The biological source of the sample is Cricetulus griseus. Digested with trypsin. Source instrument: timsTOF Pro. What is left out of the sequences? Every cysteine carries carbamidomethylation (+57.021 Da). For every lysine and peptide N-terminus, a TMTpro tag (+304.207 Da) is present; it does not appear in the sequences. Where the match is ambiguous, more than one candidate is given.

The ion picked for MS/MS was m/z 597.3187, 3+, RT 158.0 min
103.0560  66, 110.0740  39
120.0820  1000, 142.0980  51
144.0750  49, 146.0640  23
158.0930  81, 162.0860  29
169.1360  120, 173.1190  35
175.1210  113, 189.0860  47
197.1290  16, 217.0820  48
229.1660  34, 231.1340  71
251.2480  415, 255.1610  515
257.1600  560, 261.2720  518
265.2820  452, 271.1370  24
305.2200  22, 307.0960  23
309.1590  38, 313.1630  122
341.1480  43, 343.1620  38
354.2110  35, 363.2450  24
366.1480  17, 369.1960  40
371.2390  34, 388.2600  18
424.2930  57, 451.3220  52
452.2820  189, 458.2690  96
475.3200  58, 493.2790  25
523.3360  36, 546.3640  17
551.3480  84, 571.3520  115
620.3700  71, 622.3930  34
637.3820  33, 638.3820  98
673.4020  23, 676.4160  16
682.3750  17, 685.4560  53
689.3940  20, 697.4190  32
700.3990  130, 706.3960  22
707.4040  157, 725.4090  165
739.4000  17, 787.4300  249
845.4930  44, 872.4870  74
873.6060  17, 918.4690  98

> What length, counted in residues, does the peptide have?
The peptide is 13 residues long.

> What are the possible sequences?
- FVSSFMSELSPVR	99%

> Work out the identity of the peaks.
F immonium at 120.0820; y1-NH3+ at 158.0930; y1+ at 175.1210; int SE-CO at 189.0860; int PV at 197.1290; int SE at 217.0820; y2-NH3+ at 257.1600; y3-NH3+ at 354.2110; int SFM at 366.1480; y3+ at 371.2390; a1+ at 424.2930; b1+ at 452.2820; y4+ at 458.2690; b2+ at 551.3480; y5+ at 571.3520; b3-H2O+ at 620.3700; b3+ at 638.3820; y6-H2O+ at 682.3750; a4+ at 697.4190; y6+ at 700.3990; b4-H2O+ at 707.4040; b4+ at 725.4090; y7+ at 787.4300; b5+ at 872.4870; y8+ at 918.4690

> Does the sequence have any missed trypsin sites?
It has none.

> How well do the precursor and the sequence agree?
From the calculated m/z, 597.3208, an error of -3.5 ppm follows.